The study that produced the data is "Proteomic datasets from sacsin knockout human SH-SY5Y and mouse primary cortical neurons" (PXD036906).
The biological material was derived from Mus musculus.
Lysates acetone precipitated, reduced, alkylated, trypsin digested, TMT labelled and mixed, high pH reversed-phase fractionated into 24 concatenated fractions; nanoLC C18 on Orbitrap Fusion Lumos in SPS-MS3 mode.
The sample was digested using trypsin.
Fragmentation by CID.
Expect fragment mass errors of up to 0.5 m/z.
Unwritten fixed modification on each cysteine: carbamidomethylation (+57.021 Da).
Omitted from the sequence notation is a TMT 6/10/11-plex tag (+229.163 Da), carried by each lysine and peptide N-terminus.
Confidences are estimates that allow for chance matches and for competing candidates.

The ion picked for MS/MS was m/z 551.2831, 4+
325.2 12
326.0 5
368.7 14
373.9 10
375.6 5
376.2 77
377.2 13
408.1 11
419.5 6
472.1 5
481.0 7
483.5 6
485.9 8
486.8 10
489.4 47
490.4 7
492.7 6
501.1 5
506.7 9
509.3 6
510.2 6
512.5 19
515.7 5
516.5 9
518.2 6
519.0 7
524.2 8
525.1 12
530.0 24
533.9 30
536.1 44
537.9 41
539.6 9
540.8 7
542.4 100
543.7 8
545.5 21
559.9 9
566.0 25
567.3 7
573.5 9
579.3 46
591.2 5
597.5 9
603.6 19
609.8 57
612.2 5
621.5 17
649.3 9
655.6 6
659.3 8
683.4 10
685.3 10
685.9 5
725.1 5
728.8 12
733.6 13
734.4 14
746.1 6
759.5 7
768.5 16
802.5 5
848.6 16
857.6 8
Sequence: VGSDASSQQEFTSCLK
Conf.: 0.99
Also possible: none
Formula: C87[13C]8H154N22[15N]2O33S
Calculated monoisotopic mass: 2201.1040 Da
Cleavages seen: 11 of 15
Source protein: Peroxisomal biogenesis factor 19 (Pex19, Q8VCI5)
Protein's organism: Mus musculus
Observed mass: 2201.103 Da
Order taken from the database: V1-A5
Matched peaks:
325.2 y3++
368.7 y4++
376.2 y1
377.2 y1 iso1
489.4 y2
490.4 y2 iso1
536.1 b9-H2O++
545.5 b9++
609.8 b10++
621.5 y8++
649.3 y3
659.3 b5
683.4 b11++
685.3 y9++
728.8 y10++
768.5 b13-H2O++
848.6 b14-H2O++